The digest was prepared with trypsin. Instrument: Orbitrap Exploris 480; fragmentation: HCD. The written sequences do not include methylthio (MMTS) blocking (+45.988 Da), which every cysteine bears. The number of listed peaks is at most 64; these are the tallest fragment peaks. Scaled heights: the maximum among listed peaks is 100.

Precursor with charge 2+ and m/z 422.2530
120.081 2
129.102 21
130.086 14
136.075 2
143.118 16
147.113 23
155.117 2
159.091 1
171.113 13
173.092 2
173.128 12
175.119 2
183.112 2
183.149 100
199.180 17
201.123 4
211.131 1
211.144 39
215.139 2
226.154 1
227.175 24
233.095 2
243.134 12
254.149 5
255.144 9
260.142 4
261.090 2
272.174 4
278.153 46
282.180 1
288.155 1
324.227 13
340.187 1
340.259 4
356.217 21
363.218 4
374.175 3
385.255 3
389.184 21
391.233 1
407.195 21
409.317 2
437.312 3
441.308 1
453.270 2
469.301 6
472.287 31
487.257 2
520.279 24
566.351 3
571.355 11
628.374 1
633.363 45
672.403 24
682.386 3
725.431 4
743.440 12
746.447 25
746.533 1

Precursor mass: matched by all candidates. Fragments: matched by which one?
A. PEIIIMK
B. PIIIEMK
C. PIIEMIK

PIIIEMK, listed as B. The b and y ions that match come to 7 for A, 10 for B and 8 for C.

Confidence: near certain, 99%
Interpreted peaks: 129.102 -> y1-H2O, 130.086 -> y1-NH3, 147.113 -> y1, 183.149 -> a2, 199.180 -> internal II-CO, 211.144 -> b2, 215.139 -> internal IE-CO, 227.175 -> internal II, 233.095 -> internal EM-CO, 243.134 -> internal IE, 260.142 -> y2-H2O, 261.090 -> internal EM, 278.153 -> y2, 324.227 -> b3, 340.259 -> internal III, 356.217 -> internal IIE, 374.175 -> internal IEM, 389.184 -> y3-H2O, 407.195 -> y3, 409.317 -> a4, 437.312 -> b4, 469.301 -> internal IIIE, 487.257 -> internal IIEM, 520.279 -> y4, 566.351 -> b5, 633.363 -> y5, 746.447 -> y6